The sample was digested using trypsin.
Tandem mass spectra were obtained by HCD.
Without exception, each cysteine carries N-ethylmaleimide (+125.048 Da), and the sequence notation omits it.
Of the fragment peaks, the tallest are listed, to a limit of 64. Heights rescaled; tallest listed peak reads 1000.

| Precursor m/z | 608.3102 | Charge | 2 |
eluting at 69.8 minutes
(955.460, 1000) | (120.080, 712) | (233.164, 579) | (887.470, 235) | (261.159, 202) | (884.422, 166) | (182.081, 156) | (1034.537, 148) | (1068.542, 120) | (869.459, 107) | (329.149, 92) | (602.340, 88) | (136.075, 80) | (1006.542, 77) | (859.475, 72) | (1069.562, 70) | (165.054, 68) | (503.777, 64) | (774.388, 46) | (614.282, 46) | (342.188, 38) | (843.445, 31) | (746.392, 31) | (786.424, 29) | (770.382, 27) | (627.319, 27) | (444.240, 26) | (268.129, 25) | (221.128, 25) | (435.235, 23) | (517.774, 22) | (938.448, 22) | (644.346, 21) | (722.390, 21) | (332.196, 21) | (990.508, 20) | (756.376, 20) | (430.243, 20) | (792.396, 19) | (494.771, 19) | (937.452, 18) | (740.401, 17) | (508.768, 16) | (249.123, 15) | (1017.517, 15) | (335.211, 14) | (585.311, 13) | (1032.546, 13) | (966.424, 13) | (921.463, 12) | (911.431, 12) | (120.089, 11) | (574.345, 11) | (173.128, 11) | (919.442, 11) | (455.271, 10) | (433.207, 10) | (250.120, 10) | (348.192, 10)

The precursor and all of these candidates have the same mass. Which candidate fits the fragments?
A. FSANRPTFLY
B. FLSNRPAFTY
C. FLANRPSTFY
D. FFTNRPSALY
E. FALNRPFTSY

C, which is FLANRPSTFY. Matched b and y ions by option: 6 for A, 8 for B, 15 for C, 5 for D and 9 for E.

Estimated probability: 99%
Peak labels: immonium F (120.080) | immonium Y (136.075) | y1 (182.081) | int. TF-CO (221.128) | a2 (233.164) | int. TF (249.123) | b2 (261.159) | y2 (329.149) | b3 (332.196) | int. ANR (342.188) | int. PSTF (433.207) | b8-H2O++ (435.235) | b8++ (444.240) | int. LANR (455.271) | b9-H2O++ (508.768) | b9++ (517.774) | a5 (574.345) | b5-NH3 (585.311) | b5 (602.340) | y5 (614.282) | y6 (770.382) | b7 (786.424) | a8 (859.475) | b8-H2O (869.459) | y7 (884.422) | b8 (887.470) | y8-H2O (937.452) | y8 (955.460) | a9 (1006.542) | b9-NH3 (1017.517) | b9 (1034.537) | y9 (1068.542)